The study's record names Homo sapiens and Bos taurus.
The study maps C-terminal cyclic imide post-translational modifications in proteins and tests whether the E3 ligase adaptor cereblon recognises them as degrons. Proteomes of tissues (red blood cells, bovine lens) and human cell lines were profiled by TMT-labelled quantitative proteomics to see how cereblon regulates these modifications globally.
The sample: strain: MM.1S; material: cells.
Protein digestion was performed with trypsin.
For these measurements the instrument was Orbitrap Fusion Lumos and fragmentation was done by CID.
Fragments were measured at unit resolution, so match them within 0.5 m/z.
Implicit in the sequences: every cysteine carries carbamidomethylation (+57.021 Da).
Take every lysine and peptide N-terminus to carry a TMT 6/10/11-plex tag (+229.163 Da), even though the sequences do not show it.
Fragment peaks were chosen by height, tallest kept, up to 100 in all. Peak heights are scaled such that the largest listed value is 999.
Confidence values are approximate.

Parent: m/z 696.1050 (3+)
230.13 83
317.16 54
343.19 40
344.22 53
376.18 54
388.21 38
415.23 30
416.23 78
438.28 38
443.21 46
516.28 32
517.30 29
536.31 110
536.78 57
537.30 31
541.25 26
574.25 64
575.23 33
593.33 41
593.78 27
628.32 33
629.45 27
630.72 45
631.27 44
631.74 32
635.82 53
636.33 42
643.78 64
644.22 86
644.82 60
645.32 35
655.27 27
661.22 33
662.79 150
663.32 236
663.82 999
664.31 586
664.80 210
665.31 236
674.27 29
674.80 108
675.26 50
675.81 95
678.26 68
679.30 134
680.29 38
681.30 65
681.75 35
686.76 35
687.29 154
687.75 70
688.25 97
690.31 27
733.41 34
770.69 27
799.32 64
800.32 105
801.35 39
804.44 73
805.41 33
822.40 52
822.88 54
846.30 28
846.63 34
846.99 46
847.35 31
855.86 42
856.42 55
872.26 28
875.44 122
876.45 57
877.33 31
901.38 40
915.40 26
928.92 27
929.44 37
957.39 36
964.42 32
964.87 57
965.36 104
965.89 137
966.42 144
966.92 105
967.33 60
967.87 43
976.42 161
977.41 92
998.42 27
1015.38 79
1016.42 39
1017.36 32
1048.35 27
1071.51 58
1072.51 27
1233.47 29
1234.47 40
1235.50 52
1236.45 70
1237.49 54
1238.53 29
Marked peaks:
y1	376.18
b2	443.21
y6(2+)	536.31
b3	574.25
y7(2+)	593.33
y8(2+)	644.22
b4	687.29
y2	733.41
b5	800.32
b5 isotope	801.35
y3	804.44
y3 isotope	805.41
y11(2+)	822.40
b12(2+)	855.86
y4	875.44
y4 isotope	876.45
b6	901.38
b7	1015.38
b7 isotope	1016.42
y6	1071.51
y6 isotope	1072.51
Best match: NVMILTNPVAAKK [90%]
Modifications: only the fixed ones | Calculated mass: 2085.2953 Da | Error: -1.0 ppm | Backbone bonds with an ion: 10 of 12 | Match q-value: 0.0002 | Observed mass: 2085.293 Da